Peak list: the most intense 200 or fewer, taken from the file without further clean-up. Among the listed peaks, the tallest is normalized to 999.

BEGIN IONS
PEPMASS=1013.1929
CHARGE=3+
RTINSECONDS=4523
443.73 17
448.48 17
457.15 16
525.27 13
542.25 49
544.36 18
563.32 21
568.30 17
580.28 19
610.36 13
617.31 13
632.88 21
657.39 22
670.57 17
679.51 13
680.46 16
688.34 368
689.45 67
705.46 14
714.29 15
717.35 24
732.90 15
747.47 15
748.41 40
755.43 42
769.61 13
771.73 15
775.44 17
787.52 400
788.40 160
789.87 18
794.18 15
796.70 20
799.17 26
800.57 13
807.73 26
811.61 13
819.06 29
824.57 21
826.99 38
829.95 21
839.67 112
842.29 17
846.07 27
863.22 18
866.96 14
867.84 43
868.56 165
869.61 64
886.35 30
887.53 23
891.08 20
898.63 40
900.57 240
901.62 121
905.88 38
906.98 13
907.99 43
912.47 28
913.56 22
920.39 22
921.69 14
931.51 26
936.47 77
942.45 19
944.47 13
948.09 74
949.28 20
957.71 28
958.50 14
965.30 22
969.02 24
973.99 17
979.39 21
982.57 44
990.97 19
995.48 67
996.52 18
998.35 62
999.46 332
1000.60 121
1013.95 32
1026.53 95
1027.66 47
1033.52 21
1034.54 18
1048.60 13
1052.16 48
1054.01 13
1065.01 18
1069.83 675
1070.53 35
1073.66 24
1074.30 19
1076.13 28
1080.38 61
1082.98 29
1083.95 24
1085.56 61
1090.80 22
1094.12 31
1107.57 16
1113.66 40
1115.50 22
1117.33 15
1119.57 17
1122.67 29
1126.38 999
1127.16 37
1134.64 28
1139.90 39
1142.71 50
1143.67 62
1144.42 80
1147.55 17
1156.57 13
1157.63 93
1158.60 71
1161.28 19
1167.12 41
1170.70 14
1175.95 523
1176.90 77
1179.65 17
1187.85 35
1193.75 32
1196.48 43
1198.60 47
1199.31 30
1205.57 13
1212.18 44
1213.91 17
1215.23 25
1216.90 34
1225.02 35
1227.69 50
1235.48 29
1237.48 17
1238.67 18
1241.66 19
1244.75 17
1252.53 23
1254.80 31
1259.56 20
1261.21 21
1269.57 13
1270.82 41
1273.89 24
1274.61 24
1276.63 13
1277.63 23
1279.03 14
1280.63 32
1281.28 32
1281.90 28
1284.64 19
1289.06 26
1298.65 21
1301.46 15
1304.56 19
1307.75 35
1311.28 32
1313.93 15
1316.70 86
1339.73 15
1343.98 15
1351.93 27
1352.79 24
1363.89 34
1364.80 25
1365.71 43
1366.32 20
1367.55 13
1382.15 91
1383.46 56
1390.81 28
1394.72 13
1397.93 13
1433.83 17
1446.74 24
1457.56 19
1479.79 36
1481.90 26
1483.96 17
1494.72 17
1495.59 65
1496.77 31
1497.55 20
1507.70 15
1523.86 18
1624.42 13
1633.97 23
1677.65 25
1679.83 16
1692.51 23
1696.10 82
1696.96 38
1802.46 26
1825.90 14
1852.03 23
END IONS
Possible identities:
* LPQGVEMIMPGDNITVEAELIVPIAMEK, 90%
Modifications: none
Calculated mass: 3036.5586 Da
Precursor error: -0.6 ppm
Ions assigned: y6 (688.34), y7 +V (787.52), y8 +I (900.57), y10 +EL (1142.71), b7 (755.43), b8 +I (868.56), b9 +M (999.46), b14 (1495.59), b16 +TV (1696.10), b20++ (1069.83), b21++ +I (1126.38), b22++ +V (1175.95), b26++ (1382.15), b16-H2O++ (839.67), y6 13C (689.45), y7 13C (788.40), b8 13C (869.61), y8 13C (901.62), b9 13C (1000.60), b14 13C (1496.77), b16 13C (1696.96)

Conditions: Conditions of this sample: run type: fraction series; organism: Methanosaeta and Candidatus Velamenicoccus archaeovorus (enrichment culture); material: cells; medium: methanogenic medium with limonene as carbon source; fraction: gel slice 01. Enzyme used for proteolysis: trypsin. The instrument was LTQ Orbitrap Velos, and the fragmentation method was CID. Fragments were measured at unit resolution, so match them within 0.5 m/z.